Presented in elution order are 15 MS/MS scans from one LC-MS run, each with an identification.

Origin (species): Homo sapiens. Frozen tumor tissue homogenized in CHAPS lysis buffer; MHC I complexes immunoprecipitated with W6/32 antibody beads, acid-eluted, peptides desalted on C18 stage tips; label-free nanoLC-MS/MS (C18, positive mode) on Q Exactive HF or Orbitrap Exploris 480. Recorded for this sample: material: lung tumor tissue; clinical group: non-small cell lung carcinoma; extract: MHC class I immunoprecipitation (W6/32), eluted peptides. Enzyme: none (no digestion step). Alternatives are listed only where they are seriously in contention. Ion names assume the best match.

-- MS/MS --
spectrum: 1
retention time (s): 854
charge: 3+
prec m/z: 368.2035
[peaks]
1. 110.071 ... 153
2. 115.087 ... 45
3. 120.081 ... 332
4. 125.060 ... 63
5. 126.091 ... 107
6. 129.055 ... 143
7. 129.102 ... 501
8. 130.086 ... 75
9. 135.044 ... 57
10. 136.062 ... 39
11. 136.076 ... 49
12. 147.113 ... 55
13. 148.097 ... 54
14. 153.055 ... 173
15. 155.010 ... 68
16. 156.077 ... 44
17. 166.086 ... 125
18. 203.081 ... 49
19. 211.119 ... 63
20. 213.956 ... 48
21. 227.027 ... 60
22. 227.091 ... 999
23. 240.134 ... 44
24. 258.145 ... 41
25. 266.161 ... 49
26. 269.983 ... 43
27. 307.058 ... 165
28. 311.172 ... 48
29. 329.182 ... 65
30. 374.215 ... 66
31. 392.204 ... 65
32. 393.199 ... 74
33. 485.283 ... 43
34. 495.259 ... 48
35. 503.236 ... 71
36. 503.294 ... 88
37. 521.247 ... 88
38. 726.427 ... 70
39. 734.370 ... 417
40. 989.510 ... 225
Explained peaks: 503.294 -> y4; 329.182 -> b3; 311.172 -> b3-H2O; 240.134 -> b2-H2O; 485.283 -> b4; 258.145 -> b2
Putative IDs:
1) EKARDREKA | 85%

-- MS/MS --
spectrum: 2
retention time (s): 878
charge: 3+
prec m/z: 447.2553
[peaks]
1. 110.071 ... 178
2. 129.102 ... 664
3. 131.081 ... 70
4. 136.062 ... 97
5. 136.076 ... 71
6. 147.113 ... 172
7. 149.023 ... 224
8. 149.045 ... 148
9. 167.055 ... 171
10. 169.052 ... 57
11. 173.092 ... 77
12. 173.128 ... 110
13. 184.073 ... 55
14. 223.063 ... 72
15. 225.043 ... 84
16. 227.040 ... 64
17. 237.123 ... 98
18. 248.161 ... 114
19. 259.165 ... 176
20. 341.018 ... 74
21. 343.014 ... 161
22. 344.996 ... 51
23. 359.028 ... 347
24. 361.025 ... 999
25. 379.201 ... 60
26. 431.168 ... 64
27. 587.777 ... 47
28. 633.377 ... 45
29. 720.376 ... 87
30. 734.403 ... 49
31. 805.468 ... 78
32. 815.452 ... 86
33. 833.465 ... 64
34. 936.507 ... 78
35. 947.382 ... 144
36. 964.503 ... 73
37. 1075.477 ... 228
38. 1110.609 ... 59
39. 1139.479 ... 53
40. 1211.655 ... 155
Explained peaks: 129.102 -> y1-H2O; 147.113 -> y1; 1211.655 -> y10; 248.161 -> y2; 720.376 -> b6; 136.076 -> immonium Y; 379.201 -> y3; 1110.609 -> y9
Putative IDs:
1) KTYGRNKIMTK | 90%

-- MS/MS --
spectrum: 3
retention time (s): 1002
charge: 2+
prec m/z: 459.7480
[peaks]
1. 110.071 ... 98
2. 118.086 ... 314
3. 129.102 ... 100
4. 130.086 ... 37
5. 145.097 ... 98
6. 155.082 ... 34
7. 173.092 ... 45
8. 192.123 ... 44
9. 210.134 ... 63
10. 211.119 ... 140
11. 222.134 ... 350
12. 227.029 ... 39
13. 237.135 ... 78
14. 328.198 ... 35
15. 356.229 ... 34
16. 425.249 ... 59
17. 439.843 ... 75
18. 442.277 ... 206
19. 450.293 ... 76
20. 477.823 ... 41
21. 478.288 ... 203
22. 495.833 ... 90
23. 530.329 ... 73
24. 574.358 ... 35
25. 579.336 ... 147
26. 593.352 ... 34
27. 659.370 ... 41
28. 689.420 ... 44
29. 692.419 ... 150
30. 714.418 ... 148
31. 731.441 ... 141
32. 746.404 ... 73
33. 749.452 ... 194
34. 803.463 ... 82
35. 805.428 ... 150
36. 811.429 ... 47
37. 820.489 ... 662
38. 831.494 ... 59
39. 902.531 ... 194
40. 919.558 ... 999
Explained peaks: 129.102 -> y1-H2O; 145.097 -> a2; 746.404 -> y7; 530.329 -> y5; 173.092 -> b2; 659.370 -> y6; 130.086 -> y1-NH3; 155.082 -> b2-H2O; 356.229 -> y3-H2O
Putative IDs:
1) ATSEGVQVK | 90%

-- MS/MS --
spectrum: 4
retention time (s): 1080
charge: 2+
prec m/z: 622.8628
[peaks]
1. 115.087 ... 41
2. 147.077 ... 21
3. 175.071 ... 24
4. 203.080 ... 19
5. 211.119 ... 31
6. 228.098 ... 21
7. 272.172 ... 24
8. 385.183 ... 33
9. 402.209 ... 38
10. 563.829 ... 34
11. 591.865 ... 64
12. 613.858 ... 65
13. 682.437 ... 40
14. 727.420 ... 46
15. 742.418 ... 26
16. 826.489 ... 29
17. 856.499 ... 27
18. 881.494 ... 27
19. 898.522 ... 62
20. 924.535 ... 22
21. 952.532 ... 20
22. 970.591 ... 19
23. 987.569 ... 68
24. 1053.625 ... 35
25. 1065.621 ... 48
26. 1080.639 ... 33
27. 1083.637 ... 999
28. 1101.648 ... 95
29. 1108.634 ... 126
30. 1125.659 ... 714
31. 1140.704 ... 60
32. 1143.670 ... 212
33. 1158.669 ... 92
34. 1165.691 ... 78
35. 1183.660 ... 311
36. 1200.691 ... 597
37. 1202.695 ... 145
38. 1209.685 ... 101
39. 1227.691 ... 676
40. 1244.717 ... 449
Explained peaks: 1125.659 -> b11; 1244.717 -> precursor; 1108.634 -> b11-NH3; 613.858 -> precursor-H2O^2; 898.522 -> b9; 727.420 -> y7-NH3; 402.209 -> b4; 1053.625 -> y10-NH3; 385.183 -> b4-NH3; 826.489 -> y8-NH3; 881.494 -> b9-NH3; 742.418 -> b8; 175.071 -> b2; 147.077 -> a2; 228.098 -> b3-H2O; 952.532 -> b10-NH3
Putative IDs:
1) SSARVGLARART | 90%

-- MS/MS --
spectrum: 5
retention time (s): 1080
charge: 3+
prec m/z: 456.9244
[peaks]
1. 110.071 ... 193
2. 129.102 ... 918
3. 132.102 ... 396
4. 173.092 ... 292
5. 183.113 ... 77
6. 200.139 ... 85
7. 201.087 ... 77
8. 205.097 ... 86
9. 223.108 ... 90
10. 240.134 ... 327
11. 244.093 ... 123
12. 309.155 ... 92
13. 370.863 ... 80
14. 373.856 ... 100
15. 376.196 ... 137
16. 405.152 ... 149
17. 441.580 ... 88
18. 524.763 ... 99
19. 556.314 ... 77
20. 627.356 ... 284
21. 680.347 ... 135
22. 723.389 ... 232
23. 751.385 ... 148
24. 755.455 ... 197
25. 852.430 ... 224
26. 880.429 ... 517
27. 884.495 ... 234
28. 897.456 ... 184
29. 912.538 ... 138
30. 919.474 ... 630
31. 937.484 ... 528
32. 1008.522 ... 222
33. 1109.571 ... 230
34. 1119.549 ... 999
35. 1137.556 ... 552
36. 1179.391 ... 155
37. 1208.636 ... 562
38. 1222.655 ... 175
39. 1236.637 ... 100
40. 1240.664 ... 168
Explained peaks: 132.102 -> y1; 240.134 -> b2-H2O; 627.356 -> y5; 884.495 -> y7; 755.455 -> y6; 110.071 -> immonium H; 1222.655 -> y10-H2O; 1240.664 -> y10; 556.314 -> y9^2
Putative IDs:
1) KENLEKTRHTL | 99%
Another precursor seems to contribute: AEKREHEKEVL, charge 3, m/z 456.58; its peaks: 201.087 -> b2; 751.385 -> b6; 880.429 -> b7; 1008.522 -> b8; 1236.637 -> b10

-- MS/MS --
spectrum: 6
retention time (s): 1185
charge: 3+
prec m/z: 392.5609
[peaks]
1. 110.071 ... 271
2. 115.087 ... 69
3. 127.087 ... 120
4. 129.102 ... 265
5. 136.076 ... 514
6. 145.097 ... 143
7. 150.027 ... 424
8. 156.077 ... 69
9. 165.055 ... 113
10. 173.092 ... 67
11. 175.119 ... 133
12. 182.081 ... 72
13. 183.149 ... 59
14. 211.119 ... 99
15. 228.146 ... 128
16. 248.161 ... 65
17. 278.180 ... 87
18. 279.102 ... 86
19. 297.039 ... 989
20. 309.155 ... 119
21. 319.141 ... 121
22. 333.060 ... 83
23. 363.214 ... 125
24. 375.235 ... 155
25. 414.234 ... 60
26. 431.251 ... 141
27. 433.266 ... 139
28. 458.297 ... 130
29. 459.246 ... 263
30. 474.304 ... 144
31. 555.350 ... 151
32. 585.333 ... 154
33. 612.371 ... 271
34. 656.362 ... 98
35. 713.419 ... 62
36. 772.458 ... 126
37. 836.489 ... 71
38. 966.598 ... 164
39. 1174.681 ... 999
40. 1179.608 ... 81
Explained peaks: 136.076 -> immonium Y; 110.071 -> immonium H; 228.146 -> b2; 363.214 -> a3; 319.141 -> y2; 211.119 -> b2-NH3; 182.081 -> y1
Putative IDs:
1) ARYPKKIHY | 90%

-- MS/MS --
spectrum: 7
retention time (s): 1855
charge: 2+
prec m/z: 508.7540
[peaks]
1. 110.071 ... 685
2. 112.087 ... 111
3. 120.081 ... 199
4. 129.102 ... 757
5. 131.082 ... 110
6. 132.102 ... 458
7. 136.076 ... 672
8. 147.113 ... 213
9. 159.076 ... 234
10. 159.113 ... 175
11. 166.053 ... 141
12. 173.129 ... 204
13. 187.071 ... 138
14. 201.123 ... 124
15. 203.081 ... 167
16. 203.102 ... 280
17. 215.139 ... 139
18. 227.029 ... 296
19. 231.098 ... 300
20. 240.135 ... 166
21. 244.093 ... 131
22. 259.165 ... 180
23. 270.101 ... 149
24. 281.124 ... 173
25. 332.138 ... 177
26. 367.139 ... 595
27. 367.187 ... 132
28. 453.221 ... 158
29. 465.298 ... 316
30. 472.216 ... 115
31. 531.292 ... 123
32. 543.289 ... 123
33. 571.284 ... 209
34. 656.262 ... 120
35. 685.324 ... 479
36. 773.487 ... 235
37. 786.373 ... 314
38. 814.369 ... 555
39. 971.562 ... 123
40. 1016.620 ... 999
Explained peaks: 814.369 -> b7; 685.324 -> b6; 132.102 -> y1; 786.373 -> a7; 571.284 -> b5; 543.289 -> a5; 472.216 -> b4; 112.087 -> immonium R-NH3
Putative IDs:
1) REEGVNEAL | 99%

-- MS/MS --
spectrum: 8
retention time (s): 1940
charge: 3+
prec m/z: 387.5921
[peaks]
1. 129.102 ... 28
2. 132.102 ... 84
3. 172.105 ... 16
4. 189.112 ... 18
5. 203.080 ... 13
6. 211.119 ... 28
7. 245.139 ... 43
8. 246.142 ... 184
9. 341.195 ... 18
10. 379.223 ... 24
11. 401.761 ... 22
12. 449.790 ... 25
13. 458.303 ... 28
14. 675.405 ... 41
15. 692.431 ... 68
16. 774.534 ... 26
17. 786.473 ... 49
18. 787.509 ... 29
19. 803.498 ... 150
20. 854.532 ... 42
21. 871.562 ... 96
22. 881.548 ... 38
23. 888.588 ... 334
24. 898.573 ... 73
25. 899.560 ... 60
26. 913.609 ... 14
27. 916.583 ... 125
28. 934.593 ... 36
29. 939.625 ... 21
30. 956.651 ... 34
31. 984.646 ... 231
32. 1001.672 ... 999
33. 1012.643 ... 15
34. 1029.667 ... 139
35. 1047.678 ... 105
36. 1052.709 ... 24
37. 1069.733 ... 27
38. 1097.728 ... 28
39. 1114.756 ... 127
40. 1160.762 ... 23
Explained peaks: 1001.672 -> a8; 888.588 -> a7; 803.498 -> b6; 1029.667 -> b8; 916.583 -> b7; 132.102 -> y1; 898.573 -> b7-H2O; 899.560 -> b7-NH3; 786.473 -> b6-NH3; 675.405 -> b5; 211.119 -> b2-NH3; 449.790 -> b7-H2O^2; 1160.762 -> precursor; 1012.643 -> b8-NH3
Putative IDs:
1) ARYKRKLLI | 98%

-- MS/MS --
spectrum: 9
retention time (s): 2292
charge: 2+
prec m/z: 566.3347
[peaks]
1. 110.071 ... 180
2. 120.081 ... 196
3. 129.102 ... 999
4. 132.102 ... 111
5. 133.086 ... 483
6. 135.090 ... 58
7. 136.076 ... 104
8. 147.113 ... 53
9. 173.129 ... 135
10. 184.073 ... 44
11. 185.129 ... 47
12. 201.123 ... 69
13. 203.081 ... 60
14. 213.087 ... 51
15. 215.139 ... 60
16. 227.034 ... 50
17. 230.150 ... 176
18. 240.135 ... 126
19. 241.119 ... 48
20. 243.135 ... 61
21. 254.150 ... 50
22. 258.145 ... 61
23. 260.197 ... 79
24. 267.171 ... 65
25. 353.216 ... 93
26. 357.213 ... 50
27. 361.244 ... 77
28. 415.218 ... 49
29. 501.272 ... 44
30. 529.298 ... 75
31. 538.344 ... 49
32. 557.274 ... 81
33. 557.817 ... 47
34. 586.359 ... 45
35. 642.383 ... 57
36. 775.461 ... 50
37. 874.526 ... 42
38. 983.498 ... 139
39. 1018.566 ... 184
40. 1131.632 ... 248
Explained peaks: 230.150 -> a2; 240.135 -> b2-H2O; 132.102 -> y1; 260.197 -> y2; 361.244 -> y3; 529.298 -> b5; 258.145 -> b2; 642.383 -> b6; 775.461 -> y7; 357.213 -> b3; 415.218 -> int(TAIE); 241.119 -> b2-NH3; 557.817 -> precursor-NH3^2; 874.526 -> y8
Putative IDs:
1) KEVTAIETKL | 99%

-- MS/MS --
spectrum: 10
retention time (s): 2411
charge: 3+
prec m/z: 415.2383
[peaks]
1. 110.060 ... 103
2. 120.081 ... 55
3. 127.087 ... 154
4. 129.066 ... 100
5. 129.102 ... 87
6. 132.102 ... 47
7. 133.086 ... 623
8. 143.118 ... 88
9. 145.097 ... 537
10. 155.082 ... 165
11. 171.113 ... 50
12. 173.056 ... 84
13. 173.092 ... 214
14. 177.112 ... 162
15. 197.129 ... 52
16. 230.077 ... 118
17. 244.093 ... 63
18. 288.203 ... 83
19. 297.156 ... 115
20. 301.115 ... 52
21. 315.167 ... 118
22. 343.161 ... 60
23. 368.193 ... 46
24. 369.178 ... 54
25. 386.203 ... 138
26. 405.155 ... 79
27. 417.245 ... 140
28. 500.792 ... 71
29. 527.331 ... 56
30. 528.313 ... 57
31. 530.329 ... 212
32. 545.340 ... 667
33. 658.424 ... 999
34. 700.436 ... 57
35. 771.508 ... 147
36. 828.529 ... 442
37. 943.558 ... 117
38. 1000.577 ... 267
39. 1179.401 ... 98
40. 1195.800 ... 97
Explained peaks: 658.424 -> y5; 545.340 -> y4; 145.097 -> a2; 828.529 -> y7; 1000.577 -> y9; 173.092 -> b2; 155.082 -> b2-H2O; 771.508 -> y6; 230.077 -> int(GDG); 943.558 -> y8; 129.066 -> int(AG); 143.118 -> int(GL-CO); 129.102 -> y1-H2O; 173.056 -> int(GD); 500.792 -> y9^2; 244.093 -> int(AGD); 343.161 -> int(GDGL); 528.313 -> y4-NH3; 527.331 -> y4-H2O; 301.115 -> int(AGDG); 171.113 -> int(GL)
Putative IDs:
1) ATAGDGLIELRK | 99%

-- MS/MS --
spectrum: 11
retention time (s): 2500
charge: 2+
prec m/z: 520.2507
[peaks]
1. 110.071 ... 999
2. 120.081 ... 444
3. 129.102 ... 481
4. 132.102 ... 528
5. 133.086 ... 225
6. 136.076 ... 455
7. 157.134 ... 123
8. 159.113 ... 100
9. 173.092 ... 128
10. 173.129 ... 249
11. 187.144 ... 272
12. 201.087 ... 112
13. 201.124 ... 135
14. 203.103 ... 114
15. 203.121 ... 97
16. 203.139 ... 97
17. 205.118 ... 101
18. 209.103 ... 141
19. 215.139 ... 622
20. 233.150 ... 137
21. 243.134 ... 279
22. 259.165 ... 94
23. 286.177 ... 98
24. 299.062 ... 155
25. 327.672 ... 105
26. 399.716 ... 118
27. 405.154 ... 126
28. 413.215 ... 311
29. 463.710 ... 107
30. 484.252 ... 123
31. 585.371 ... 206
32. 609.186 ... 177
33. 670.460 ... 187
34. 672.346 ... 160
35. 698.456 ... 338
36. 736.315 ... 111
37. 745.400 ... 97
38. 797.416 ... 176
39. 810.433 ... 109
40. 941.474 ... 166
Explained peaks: 215.139 -> y2-H2O; 132.102 -> y1; 120.081 -> immonium F; 233.150 -> y2; 736.315 -> b6; 286.177 -> y3-H2O
Putative IDs:
1) KEDFSEATL | 90%

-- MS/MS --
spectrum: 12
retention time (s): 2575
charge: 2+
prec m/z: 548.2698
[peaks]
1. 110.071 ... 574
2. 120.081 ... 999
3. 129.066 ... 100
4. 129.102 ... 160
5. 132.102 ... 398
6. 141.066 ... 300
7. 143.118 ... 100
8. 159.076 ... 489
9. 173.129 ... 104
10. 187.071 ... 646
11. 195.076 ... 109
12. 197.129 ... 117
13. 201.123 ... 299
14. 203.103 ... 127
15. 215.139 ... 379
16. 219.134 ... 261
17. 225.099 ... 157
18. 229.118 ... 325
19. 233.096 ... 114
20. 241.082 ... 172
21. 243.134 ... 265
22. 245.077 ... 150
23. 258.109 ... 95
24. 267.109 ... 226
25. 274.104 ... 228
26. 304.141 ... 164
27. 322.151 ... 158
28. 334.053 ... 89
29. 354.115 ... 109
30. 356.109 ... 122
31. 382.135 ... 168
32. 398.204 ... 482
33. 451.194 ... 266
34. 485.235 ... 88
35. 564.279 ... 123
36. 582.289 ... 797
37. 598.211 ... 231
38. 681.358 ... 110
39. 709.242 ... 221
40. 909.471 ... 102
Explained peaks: 582.289 -> y5; 187.071 -> b2; 110.071 -> immonium H; 159.076 -> a2; 398.204 -> y3; 132.102 -> y1; 229.118 -> int(ID); 201.123 -> int(ID-CO); 451.194 -> int(PSHE); 243.134 -> y2-H2O; 267.109 -> int(HE); 304.141 -> int(PSH-H2O); 322.151 -> int(PSH); 225.099 -> int(SH); 564.279 -> y5-H2O; 197.129 -> int(VP); 681.358 -> y6; 909.471 -> y8; 485.235 -> y4
Putative IDs:
1) GEIDVPSHEL | 99%

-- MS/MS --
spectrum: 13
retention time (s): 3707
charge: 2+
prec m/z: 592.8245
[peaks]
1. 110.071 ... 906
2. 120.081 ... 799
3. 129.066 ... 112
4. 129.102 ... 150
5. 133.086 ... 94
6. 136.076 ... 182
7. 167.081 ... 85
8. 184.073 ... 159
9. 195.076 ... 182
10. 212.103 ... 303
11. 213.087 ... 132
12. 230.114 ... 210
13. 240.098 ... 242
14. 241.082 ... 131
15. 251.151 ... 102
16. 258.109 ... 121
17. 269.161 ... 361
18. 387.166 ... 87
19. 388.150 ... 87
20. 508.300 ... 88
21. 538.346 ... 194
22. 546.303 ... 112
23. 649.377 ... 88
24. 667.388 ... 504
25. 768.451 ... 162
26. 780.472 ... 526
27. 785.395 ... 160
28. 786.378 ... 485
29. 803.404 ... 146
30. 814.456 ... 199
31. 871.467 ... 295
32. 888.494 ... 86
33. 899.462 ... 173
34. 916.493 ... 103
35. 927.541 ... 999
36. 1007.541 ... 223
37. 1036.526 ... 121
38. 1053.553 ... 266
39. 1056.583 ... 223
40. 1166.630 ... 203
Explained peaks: 927.541 -> y7; 110.071 -> immonium H; 120.081 -> immonium F; 780.472 -> y6; 667.388 -> y5; 786.378 -> b6-NH3; 269.161 -> y2; 1053.553 -> b8; 240.098 -> b2-H2O; 1056.583 -> y8; 230.114 -> a2; 538.346 -> y4; 899.462 -> b7-NH3; 785.395 -> b6-H2O; 803.404 -> b6; 241.082 -> b2-NH3; 258.109 -> b2; 1036.526 -> b8-NH3; 546.303 -> int(FLER); 916.493 -> b7; 251.151 -> y2-H2O; 649.377 -> y5-H2O; 387.166 -> b3-H2O; 388.150 -> b3-NH3; 888.494 -> a7
Putative IDs:
1) QEFLERIHL | 99%

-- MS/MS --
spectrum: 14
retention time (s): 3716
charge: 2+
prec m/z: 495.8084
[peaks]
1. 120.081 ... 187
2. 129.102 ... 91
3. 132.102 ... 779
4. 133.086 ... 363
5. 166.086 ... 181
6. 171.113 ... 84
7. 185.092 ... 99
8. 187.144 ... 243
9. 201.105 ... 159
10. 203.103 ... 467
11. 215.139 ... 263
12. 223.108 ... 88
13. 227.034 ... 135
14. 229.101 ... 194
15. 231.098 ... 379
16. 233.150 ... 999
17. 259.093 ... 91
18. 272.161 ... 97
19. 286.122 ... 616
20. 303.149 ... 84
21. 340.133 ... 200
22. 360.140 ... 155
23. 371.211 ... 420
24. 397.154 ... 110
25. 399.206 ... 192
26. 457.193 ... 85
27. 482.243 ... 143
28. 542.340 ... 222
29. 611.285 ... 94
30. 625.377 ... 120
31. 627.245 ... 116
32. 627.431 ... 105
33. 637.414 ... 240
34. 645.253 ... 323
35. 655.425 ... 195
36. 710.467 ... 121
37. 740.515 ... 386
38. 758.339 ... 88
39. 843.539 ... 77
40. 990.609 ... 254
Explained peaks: 990.609 -> precursor; 637.414 -> b6-H2O; 542.340 -> b5; 655.425 -> b6; 120.081 -> immonium F; 166.086 -> y1; 627.431 -> a6; 223.108 -> y2
Putative IDs:
1) SRIGKLLGF | 90%

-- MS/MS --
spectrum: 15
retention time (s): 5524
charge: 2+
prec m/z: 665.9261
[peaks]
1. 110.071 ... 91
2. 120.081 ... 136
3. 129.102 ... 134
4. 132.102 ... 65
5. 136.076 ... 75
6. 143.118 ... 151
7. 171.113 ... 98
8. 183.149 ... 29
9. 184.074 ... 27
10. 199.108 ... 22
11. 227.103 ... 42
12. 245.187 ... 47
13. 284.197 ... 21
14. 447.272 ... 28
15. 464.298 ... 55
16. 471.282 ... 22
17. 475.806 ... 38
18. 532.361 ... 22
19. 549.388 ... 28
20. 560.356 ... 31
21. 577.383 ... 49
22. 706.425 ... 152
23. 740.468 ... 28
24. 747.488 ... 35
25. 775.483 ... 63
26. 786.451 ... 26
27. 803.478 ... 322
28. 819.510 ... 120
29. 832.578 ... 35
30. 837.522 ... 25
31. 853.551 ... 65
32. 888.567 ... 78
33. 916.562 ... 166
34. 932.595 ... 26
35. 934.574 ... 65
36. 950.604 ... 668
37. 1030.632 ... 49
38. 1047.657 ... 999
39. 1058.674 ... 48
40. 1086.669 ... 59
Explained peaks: 1047.657 -> y9; 950.604 -> y8; 706.425 -> int(PLRIPE); 143.118 -> a2; 171.113 -> b2; 853.551 -> y7; 132.102 -> y1; 1086.669 -> b10; 464.298 -> int(PPLR); 1030.632 -> y9-NH3; 577.383 -> int(PPLRI); 1058.674 -> a10; 245.187 -> y2; 227.103 -> int(PE); 475.806 -> y8^2; 747.488 -> b7; 740.468 -> y6; 932.595 -> y8-H2O; 471.282 -> y4; 199.108 -> int(PE-CO); 284.197 -> b3
Putative IDs:
1) GLLPPLRIPELL | 99%